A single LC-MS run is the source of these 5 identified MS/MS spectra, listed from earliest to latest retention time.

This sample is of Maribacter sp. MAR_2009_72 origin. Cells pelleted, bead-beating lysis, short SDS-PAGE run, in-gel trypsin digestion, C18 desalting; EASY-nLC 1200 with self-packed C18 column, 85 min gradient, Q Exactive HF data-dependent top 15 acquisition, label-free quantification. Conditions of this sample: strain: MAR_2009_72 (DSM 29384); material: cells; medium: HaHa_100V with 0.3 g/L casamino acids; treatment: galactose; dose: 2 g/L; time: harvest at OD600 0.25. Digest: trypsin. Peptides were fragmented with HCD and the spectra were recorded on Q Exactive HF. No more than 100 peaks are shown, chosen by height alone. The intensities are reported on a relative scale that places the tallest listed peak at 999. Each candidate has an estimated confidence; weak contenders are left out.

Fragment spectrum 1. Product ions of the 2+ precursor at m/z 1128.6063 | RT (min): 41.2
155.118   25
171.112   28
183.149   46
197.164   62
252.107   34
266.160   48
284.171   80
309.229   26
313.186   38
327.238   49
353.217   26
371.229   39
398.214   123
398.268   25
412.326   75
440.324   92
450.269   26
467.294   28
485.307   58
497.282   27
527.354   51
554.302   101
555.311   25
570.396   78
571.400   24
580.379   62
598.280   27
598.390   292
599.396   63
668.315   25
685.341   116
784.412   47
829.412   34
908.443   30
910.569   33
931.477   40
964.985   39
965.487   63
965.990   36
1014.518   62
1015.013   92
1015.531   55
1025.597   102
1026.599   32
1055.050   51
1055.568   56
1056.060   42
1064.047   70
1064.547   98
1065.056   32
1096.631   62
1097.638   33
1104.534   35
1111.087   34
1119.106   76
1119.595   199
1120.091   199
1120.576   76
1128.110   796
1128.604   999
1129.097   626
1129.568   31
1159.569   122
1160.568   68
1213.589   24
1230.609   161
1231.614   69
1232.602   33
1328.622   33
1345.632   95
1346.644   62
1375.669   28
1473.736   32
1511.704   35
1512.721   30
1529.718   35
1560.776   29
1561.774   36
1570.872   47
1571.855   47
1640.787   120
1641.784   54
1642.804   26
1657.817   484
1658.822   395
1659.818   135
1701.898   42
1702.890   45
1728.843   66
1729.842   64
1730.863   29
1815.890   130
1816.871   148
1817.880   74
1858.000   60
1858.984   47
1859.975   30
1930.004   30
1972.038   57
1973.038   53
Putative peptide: KVVISAPSKDAPMFVMGVNHK as its M+1 isotope
Estimated confidence: near certain
Annotation: internal NH 252.107 | y2-18 266.160 | y2 284.171 | b3-18 309.229 | internal PSK 313.186 | b3 327.238 | internal VISA 371.229 | y3 398.214 | a4 412.326 | b4 440.324 | y4 497.282 | b5 527.354 | y5 554.302 | a6 570.396 | a6 M+1 571.400 | b6-18 580.379 | b6 598.390 | b6 M+1 599.396 | y6-17 668.315 | y6 685.341 | y7 784.412 | y15^2 829.412 | y17^2 908.443 | b9 910.569 | y8 931.477 | y18^2 964.985 | y18^2 M+1 965.487 | y18^2 M+2 965.990 | y19^2 1014.518 | y19^2 M+1 1015.013 | b10 1025.597 | b10 M+1 1026.599 | b20^2 1055.050 | y20^2 1064.047 | y20^2 M+1 1064.547 | y20^2 M+2 1065.056 | b11 1096.631 | b11 M+1 1097.638 | precursor-18^2 1119.106 | precursor-17^2 1119.595 | precursor-17^2 M+1 1120.091 | precursor^2 1128.110 | precursor^2 M+1 1128.604 | precursor^2 M+2 1129.097 | y10 1159.569 | y10 M+1 1160.568 | y11-17 1213.589 | y11 1230.609 | y11 M+1 1231.614 | y12-17 1328.622 | y12 1345.632 | y12 M+1 1346.644 | y13 1473.736 | y14 1560.776 | y14 M+1 1561.774 | b15 1570.872 | y15-17 1640.787 | y15-17 M+1 1641.784 | y15 1657.817 | y15 M+1 1658.822 | y15 M+2 1659.818 | b16 1701.898 | b16 M+1 1702.890 | y16 1728.843 | y16 M+1 1729.842 | y17 1815.890 | b18 1858.000 | b19 1972.038 | b19 M+1 1973.038

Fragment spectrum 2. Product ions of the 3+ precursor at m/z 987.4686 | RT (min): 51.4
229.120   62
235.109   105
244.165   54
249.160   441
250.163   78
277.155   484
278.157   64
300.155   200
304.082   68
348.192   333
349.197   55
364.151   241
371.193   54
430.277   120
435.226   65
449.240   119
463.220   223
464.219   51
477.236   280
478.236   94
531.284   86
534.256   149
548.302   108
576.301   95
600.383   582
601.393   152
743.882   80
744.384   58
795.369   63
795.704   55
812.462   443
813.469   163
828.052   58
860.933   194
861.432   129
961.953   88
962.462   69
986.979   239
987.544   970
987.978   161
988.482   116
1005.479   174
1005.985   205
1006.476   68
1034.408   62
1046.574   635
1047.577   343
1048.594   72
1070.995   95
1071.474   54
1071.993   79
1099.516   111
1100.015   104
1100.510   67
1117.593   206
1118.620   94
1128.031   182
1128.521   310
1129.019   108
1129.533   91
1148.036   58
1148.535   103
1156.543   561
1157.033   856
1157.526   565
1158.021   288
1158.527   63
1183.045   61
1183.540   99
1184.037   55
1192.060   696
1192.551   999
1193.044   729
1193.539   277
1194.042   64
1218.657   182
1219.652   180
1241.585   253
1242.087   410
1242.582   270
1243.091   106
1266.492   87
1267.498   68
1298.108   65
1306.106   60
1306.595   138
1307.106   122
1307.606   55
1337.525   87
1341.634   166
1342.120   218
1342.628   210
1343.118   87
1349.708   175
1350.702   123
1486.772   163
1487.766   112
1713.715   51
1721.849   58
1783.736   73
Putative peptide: IYAEVAGGGMSSDAYHMTAPHPDGIGVVR as its M+2 isotope
Estimated confidence: near certain
Annotation: internal EV 229.120 | internal YA 235.109 | a2 249.160 | a2 M+1 250.163 | b2 277.155 | b2 M+1 278.157 | internal AEV 300.155 | b3 348.192 | b3 M+1 349.197 | internal YAE 364.151 | internal AEVA 371.193 | y4 430.277 | a4 449.240 | internal YAEV 463.220 | b4 477.236 | b4 M+1 478.236 | b5 576.301 | y6 600.383 | y14^2 743.882 | y14^2 M+1 744.384 | y8 812.462 | y8 M+1 813.469 | y16^2 860.933 | y16^2 M+1 861.432 | y18^2 961.953 | y18^2 M+1 962.462 | y19^2 1005.479 | y19^2 M+1 1005.985 | y10 1046.574 | y10 M+1 1047.577 | y20^2 1070.995 | y21^2 1099.516 | y21^2 M+1 1100.015 | y21^2 M+2 1100.510 | y11 1117.593 | y22^2 1128.031 | y23-17^2 1148.036 | y23-17^2 M+1 1148.535 | y23^2 1156.543 | y24-18^2 1183.045 | y24-17^2 1183.540 | y24-17^2 M+1 1184.037 | y24^2 1192.060 | y12 1218.657 | y12 M+1 1219.652 | y25^2 1241.585 | y25^2 M+1 1242.087 | y25^2 M+2 1242.582 | y25^2 M+3 1243.091 | y26^2 1306.106 | y27^2 1341.634 | y13 1349.708 | y13 M+1 1350.702 | y14 1486.772 | y14 M+1 1487.766

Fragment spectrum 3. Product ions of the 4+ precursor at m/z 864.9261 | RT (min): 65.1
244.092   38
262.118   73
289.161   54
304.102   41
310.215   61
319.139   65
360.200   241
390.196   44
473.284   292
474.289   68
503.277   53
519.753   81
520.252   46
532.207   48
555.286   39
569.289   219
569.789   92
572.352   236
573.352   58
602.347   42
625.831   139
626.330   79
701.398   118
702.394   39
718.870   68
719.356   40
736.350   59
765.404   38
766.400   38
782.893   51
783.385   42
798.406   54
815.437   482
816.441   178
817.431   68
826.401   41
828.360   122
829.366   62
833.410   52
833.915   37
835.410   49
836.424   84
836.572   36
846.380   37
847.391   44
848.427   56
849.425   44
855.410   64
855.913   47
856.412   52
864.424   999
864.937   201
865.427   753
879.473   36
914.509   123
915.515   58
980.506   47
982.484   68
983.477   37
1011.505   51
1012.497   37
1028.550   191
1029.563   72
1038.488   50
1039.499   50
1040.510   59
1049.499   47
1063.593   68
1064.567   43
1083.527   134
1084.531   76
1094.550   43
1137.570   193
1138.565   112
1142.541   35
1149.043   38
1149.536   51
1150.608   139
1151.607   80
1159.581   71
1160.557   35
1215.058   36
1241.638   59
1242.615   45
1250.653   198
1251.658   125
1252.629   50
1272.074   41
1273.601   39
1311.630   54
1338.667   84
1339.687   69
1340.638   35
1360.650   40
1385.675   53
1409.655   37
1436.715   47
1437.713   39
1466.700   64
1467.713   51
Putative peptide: GKHDDQFPLVIWQTGSGTQSNMNVNEVIANR as its M+1 isotope
Estimated confidence: very likely
Annotation: internal DQ 244.092 | y2 289.161 | internal PLV 310.215 | y3 360.200 | y4 473.284 | y4 M+1 474.289 | b9^2 519.753 | b9^2 M+1 520.252 | b10^2 569.289 | b10^2 M+1 569.789 | y5 572.352 | y5 M+1 573.352 | b11^2 625.831 | b11^2 M+1 626.330 | y6 701.398 | b12^2 718.870 | y13-17^2 736.350 | b13^2 782.893 | y7-17 798.406 | y7 815.437 | y7 M+1 816.441 | b7 828.360 | b7 M+1 829.366 | b14^2 833.410 | b14^2 M+1 833.915 | y8 914.509 | y8 M+1 915.515 | y9-17 1011.505 | y9 1028.550 | b9 1038.488 | b9 M+1 1039.499 | b9 M+2 1040.510 | b20-17^2 1083.527 | b10 1137.570 | b10 M+1 1138.565 | y10-17 1142.541 | b21^2 1149.043 | b21^2 M+1 1149.536 | y10 1159.581 | b11 1250.653 | b11 M+1 1251.658 | y12 1360.650 | b12 1436.715 | b12 M+1 1437.713

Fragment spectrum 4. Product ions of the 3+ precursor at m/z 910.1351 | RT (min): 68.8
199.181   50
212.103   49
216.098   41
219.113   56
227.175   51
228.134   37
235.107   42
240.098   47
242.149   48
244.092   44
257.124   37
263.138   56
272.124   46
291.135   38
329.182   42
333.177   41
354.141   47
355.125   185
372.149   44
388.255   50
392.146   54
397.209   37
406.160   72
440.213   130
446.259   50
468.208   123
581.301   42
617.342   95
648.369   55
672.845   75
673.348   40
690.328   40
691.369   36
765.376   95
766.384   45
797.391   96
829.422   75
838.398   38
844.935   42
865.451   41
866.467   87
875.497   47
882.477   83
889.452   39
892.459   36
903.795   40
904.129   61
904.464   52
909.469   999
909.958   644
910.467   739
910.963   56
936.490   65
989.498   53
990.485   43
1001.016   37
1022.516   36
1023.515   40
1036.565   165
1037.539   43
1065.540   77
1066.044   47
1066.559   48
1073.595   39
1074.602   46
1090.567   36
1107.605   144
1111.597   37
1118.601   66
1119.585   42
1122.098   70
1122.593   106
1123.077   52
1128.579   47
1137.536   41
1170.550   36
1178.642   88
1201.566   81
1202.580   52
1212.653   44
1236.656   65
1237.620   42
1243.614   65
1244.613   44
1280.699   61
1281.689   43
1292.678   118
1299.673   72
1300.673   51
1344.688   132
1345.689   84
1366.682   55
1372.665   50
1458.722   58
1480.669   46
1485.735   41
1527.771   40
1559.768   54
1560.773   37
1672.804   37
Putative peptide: QGADILEEALKTNPENENIM[Oxidation]IQLK as its M+1 isotope
Estimated confidence: near certain
Annotation: b3-17 240.098 | internal GAD 244.092 | b3 257.124 | b4-18 354.141 | b4-17 355.125 | b4 372.149 | y3 388.255 | b5-17 468.208 | b6-17 581.301 | y5 648.369 | y11^2 672.845 | y11^2 M+1 673.348 | b8-18 838.398 | y7 875.497 | y15-17^2 892.459 | precursor-18^3 903.795 | precursor-18^3 M+1 904.129 | precursor-18^3 M+2 904.464 | y16^2 936.490 | y17^2 1001.016 | b10-18 1022.516 | b10-17 1023.515 | y18^2 1065.540 | y18^2 M+1 1066.044 | y9 1118.601 | y19^2 1122.098 | y19^2 M+1 1122.593 | b21^2 1170.550 | y20^2 1178.642 | y11 1344.688 | y11 M+1 1345.689 | b13-17 1366.682 | y12 1458.722 | y13 1559.768 | y13 M+1 1560.773

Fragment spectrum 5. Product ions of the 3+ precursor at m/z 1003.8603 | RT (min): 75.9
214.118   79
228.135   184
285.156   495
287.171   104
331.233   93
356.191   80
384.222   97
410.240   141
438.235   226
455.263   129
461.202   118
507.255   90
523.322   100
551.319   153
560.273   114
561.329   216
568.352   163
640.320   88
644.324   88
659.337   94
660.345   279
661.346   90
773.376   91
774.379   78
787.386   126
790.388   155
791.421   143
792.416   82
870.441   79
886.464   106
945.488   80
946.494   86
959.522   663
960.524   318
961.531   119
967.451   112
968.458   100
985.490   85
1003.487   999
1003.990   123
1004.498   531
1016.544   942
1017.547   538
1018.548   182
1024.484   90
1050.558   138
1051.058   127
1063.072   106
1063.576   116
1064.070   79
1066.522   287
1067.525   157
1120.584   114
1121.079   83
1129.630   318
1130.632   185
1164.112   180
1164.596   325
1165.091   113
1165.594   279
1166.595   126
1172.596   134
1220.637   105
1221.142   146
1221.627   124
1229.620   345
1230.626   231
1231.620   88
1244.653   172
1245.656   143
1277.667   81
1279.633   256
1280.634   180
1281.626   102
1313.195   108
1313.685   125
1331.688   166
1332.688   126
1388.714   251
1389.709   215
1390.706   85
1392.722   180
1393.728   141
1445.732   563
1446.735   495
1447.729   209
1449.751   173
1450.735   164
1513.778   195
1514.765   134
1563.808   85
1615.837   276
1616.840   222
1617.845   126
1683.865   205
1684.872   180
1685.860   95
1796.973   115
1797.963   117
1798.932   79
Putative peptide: GYTGKPFTDVVNIGIGGSDLGPAMVTEALK as its M+2 isotope
Estimated confidence: near certain
Annotation: internal VN 214.118 | internal NI 228.135 | internal NIG 285.156 | internal TGK 287.171 | y3 331.233 | internal TGKP 384.222 | internal PFTD 461.202 | b5 507.255 | internal PFTDV 560.273 | y5 561.329 | b12^2 640.320 | internal PFTDVV 659.337 | internal PFTDVV M+1 660.345 | internal PFTDVV M+2 661.346 | y9 959.522 | y9 M+1 960.524 | y9 M+2 961.531 | b9 967.451 | b9 M+1 968.458 | y10 1016.544 | y10 M+1 1017.547 | y10 M+2 1018.548 | b10 1066.522 | b10 M+1 1067.525 | y23-17^2 1120.584 | y23-17^2 M+1 1121.079 | y11 1129.630 | y11 M+1 1130.632 | y12 1244.653 | y12 M+1 1245.656 | b12 1279.633 | b12 M+1 1280.634 | y13 1331.688 | y13 M+1 1332.688 | y14 1388.714 | y14 M+1 1389.709 | y14 M+2 1390.706 | b13 1392.722 | b13 M+1 1393.728 | y15 1445.732 | y15 M+1 1446.735 | y15 M+2 1447.729 | b14 1449.751 | y17 1615.837 | y17 M+1 1616.840 | y17 M+2 1617.845